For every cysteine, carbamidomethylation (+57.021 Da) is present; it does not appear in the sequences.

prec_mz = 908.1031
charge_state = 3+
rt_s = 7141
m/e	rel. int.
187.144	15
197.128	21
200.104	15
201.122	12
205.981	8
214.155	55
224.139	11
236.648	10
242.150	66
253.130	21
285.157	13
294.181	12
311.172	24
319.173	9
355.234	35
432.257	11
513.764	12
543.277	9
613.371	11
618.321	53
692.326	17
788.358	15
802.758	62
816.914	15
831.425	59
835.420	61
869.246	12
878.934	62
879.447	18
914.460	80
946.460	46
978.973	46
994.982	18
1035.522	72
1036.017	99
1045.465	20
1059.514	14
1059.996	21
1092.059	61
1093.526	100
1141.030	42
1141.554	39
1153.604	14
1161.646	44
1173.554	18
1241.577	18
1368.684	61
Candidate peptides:
1. AQALDRDGNLVDDFVFDGGVGEIGSR (90%)
Modified residues: none
Precursor mass error: -4.4 ppm
Bond coverage: 9 of 25
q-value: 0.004
Protein match: L-2-hydroxyglutarate dehydrogenase, mitochondrial (v1g172254, A7SMW7)
Organism: Nematostella vectensis
Neutral mass: 2721.287 Da
Residues the ladder does not order: A1-Q2, A3-V11, F14-V15, G18-V20, G21-E22, G24-R26
Marked peaks: b2 = 200.10; b3-18 = 253.13; GNL internal = 285.16; y3 = 319.17; y4 = 432.26; y6 = 618.32; b13^2+ = 692.33; y9 = 831.43; y10 = 946.46; y11 = 1093.53; b11 = 1153.60

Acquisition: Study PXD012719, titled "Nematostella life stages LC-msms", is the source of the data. The sample was sourced from Nematostella vectensis. Enzyme: trypsin. The instrument was Q Exactive, and the fragmentation method was HCD.